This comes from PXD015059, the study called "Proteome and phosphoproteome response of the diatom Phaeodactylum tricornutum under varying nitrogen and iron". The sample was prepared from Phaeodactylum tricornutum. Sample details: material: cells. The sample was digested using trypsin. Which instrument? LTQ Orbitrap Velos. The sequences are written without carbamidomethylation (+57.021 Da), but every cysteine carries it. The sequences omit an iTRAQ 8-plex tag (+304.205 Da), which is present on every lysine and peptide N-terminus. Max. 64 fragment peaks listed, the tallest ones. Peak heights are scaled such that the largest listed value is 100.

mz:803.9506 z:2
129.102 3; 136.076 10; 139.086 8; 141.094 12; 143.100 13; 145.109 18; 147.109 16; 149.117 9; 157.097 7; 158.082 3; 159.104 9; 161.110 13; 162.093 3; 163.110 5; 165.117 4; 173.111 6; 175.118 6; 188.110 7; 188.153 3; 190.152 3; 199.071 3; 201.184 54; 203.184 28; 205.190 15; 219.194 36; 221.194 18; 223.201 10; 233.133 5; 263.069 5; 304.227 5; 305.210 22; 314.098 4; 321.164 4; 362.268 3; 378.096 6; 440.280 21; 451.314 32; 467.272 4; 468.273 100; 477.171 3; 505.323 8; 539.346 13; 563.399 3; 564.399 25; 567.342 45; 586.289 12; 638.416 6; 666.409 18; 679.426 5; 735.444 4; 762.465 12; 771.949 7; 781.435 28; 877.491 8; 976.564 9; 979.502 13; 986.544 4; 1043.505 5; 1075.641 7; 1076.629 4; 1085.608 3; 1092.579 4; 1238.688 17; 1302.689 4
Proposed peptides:
- YVVDM[Oxidation]DLK, very high
Elemental formula: C58[13C]14H119N15[15N]2O21S
Calculated monoisotopic mass: 1605.8898 Da
Explained intensity: 48%
Bonds covered: 7 of 7
Source protein: KOW domain-containing protein (PHATRDRAFT_17846, B7FQQ4)
Residues whose order the peaks leave open: none
Peaks accounted for: 136.076 is imm. Y, 305.210 is intact tag, 378.096 is int(DM[Oxidation]D), 440.280 is a(1), 451.314 is y(1), 468.273 is b(1), 539.346 is a(2), 564.399 is y(2), 567.342 is b(2), 638.416 is a(3), 666.409 is b(3), 679.426 is y(3), 762.465 is y(4)-CH4SO, 771.949 is prec-CH4SO²⁺, 781.435 is b(4), 877.491 is y(5)-CH4SO, 979.502 is b(6)-CH4SO, 1043.505 is b(6), 1092.579 is b(7)-CH4SO